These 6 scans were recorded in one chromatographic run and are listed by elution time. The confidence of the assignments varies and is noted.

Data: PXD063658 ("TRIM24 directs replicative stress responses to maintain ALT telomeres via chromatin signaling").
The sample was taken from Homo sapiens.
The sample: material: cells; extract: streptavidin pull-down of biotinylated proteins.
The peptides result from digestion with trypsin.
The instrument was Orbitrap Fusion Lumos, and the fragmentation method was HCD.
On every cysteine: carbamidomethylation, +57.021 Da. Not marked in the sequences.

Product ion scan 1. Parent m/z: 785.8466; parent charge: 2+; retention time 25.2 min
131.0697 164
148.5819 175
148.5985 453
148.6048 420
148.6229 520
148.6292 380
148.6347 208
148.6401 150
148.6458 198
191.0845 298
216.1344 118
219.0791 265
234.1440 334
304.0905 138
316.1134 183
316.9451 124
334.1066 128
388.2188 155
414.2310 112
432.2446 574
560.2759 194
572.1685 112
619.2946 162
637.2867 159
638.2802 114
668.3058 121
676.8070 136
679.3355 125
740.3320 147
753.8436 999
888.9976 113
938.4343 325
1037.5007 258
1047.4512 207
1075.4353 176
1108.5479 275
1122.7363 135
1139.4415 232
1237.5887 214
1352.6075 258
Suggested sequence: unassigned

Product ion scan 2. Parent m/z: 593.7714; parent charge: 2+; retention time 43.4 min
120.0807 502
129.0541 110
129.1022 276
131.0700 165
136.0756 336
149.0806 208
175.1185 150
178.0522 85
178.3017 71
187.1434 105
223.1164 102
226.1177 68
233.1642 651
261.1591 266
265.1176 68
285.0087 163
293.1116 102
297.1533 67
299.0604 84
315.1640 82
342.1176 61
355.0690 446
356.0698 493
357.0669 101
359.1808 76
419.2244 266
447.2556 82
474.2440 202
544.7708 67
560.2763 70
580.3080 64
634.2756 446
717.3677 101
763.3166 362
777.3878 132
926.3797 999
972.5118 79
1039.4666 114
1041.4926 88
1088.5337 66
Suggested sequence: FLYECPW[Oxidation]R 65% / FLYECP[Oxidation]WR 10%
The doubt is over which residue is modified.
Explained peaks (first sequence):
mz,ion
120.0807,F immonium
136.0756,Y immonium
175.1185,y1
233.1642,a2
261.1591,b2
265.1176,internal YE-CO
293.1116,internal YE
359.1808,y2-H2O
474.2440,y3
634.2756,y4
763.3166,y5
926.3797,y6
1039.4666,y7

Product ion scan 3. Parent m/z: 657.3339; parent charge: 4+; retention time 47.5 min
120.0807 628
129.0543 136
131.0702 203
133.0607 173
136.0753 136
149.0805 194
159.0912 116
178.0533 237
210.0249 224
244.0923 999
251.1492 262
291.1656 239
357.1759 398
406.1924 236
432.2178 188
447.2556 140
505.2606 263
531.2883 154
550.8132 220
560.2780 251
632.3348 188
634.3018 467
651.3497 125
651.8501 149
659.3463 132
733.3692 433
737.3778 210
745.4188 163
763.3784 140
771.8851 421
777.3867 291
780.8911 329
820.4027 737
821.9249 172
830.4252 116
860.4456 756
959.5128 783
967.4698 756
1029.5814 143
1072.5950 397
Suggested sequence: LHDKVHTVVASNN[Deamidated]GSVFSVEVDGSK 90% / LHDKVHTVVASN[Deamidated]NGSVFSVEVDGSK 5%
The doubt is over which residue is modified.
Monoisotopic mass: 2625.3035 Da
Explained intensity: 47%
Protein: Propionyl-CoA carboxylase alpha chain, mitochondrial (PCCA, P05165)
Protein's organism: Homo sapiens
Explained peaks (first sequence):
mz,ion
120.0807,F immonium
251.1492,b2
291.1656,y3
406.1924,y4
505.2606,y5
550.8132,b10++
634.3018,y6
651.3497,b12++
651.8501,b12++ M+1
733.3692,y7
737.3778,b14++
771.8851,b15-H2O++
780.8911,b15++
820.4027,y8
830.4252,b16++
967.4698,y9
1029.5814,b9

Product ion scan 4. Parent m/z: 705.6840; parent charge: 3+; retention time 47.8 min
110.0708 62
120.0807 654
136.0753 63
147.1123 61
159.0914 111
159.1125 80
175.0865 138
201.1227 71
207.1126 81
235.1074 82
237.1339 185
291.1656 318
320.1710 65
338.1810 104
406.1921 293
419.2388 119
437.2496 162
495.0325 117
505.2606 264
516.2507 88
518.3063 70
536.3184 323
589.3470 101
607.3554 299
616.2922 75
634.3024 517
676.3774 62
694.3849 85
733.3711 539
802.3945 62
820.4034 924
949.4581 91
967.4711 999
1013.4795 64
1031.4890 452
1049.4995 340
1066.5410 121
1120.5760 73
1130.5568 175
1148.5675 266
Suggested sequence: VHTVVASNN[Ammonia-loss]GSVFSVEVDGSK 35% / VHTVVASN[Ammonia-loss]NGSVFSVEVDGSK 35%
The doubt is over which residue is modified.
Explained peaks (first sequence):
mz,ion
110.0708,H immonium
120.0807,F immonium
147.1123,y1
201.1227,internal TV
207.1126,internal FS-CO
235.1074,internal FS
237.1339,b2
291.1656,y3
320.1710,b3-H2O
338.1810,b3
406.1921,y4
419.2388,b4-H2O
437.2496,b4
505.2606,y5
516.2507,b11-H2O++
518.3063,b5-H2O
536.3184,b5
589.3470,b6-H2O
607.3554,b6
616.2922,y6-H2O
634.3024,y6
676.3774,b7-H2O
694.3849,b7
733.3711,y7
802.3945,y8-H2O
820.4034,y8
949.4581,y9-H2O
967.4711,y9
1031.4890,b11-H2O
1049.4995,b11
1066.5410,y10
1120.5760,a12
1130.5568,b12-H2O
1148.5675,b12

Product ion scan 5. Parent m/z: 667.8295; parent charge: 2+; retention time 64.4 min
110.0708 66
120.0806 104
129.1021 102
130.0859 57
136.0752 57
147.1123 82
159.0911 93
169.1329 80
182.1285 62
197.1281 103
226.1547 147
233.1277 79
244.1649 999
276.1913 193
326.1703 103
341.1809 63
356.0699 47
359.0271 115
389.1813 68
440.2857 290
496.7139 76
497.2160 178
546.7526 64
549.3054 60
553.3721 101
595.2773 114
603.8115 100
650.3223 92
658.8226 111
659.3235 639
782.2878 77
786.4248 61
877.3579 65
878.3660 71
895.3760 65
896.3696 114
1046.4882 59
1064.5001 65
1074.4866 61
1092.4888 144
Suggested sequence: EGSIEIDIPVPK, carrying a calcium ion in place of two protons (+37.947 Da) at an undetermined site 40%
Explained peaks:
mz,ion
129.1021,y1-H2O
130.0859,y1-NH3
147.1123,y1
169.1329,internal PV-CO
197.1281,internal PV
226.1547,y2-H2O
244.1649,y2
440.2857,y4
553.3721,y5
658.8226,parent-H2O++
782.2878,b7
877.3579,b8-H2O
878.3660,b8-H2O M+1
895.3760,b8

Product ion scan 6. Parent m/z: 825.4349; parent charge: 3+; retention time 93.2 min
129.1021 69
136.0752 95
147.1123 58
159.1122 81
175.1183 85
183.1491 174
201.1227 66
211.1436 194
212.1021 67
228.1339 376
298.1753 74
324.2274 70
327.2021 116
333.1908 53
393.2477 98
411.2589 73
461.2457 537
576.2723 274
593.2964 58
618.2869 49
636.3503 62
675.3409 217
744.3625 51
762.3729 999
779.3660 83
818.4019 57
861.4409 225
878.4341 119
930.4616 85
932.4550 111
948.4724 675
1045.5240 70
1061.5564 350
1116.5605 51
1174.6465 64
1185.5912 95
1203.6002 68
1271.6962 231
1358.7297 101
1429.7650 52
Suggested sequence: LNVTSTW[Oxidation]NLASPLLSVSVDGTQR 70%
Explained peaks:
mz,ion
175.1183,y1
183.1491,internal PL-CO
201.1227,internal VT
211.1436,internal PL
228.1339,b2
298.1753,internal SPL
324.2274,internal PLL
327.2021,b3
411.2589,internal SPLL
461.2457,y4
576.2723,y5
636.3503,y12++
675.3409,y6
744.3625,y7-H2O
762.3729,y7
818.4019,b7
861.4409,y8
930.4616,y9-H2O
948.4724,y9
1045.5240,b9
1061.5564,y10
1116.5605,b10
1174.6465,y11
1185.5912,b11-H2O
1203.6002,b11
1271.6962,y12
1358.7297,y13
1429.7650,y14